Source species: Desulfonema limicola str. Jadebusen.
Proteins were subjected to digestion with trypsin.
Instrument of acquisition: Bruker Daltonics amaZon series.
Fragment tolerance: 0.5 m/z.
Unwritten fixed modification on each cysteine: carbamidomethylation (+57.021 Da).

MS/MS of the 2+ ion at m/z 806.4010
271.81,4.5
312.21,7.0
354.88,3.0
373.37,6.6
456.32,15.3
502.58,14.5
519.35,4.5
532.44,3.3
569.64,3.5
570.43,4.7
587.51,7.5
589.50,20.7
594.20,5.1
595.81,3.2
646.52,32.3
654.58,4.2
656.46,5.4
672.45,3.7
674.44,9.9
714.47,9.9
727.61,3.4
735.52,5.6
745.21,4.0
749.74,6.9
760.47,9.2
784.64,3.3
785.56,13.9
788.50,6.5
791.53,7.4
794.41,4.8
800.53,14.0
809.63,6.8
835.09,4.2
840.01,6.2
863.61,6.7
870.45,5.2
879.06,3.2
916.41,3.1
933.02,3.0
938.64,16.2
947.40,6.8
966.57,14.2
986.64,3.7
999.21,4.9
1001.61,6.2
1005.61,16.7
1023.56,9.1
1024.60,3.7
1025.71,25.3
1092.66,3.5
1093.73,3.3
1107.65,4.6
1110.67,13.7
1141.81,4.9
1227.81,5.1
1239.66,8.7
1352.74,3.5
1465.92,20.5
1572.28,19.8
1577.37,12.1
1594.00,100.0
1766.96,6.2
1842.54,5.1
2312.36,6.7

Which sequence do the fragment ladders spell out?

The precursor appears at m/z 806.4010 with charge 2+; its neutral mass is 1610.787 Da.

Starting from water plus a proton (19.018), the y series reads from the C-terminus:
y 373.37: +354.35 = an unassigned stretch
y 502.58: +129.21 = E
y 589.50: +86.92 = S
y 646.52: +57.02 = G
y 809.63: +163.11 = Y
y 938.64: +129.01 = E
y 1025.71: +87.07 = S
y 1227.81: +202.10 = a gap (could be A + M, or D + S, or T + T, in either order)
The whole peptide (MH+) lies 383.98 above the last y ion, matching an unassigned stretch

We read the b series from the N-terminus, starting from a proton (1.007):
b 456.32: +455.31 = an unassigned stretch
b 587.51: +131.19 = M
b 674.44: +86.93 = S
b 966.57: +292.13 = a gap (could be E + Y, in either order)
b 1023.56: +56.99 = G
b 1110.67: +87.11 = S
b 1239.66: +128.99 = E
b 1352.74: +113.08 = L/I
b 1465.92: +113.18 = L/I
Delta mass, final b ion to full peptide (MH+ minus water): 127.86 = K/Q

Joining the ladders at b 456.32 and y 1227.81: 71.33 = A

Result: {383.98}AMSEYGSELL(K/Q), incomplete where a mass is shown. L is written for L/I.

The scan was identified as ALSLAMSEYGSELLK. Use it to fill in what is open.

ALSL weighs 384.237, for the gap of 383.98.
Its calculated mass is 1610.823 Da, and the precursor gives 1610.787.

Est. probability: 0.99
Fragment annotation:
646.52 y6
1025.71 y9
589.50 y5
1465.92 b14
1005.61 b10-H2O
938.64 y8
456.32 b5
502.58 y4
966.57 b9
785.56 b8-H2O
1110.67 b11
674.44 b7
714.47 y13(2+)
1023.56 b10
1239.66 b12
587.51 b6
791.53 y7-H2O
809.63 y7
373.37 y3
656.46 b7-H2O
1227.81 y11
1024.60 b10 isotope
1092.66 b11-H2O
1352.74 b13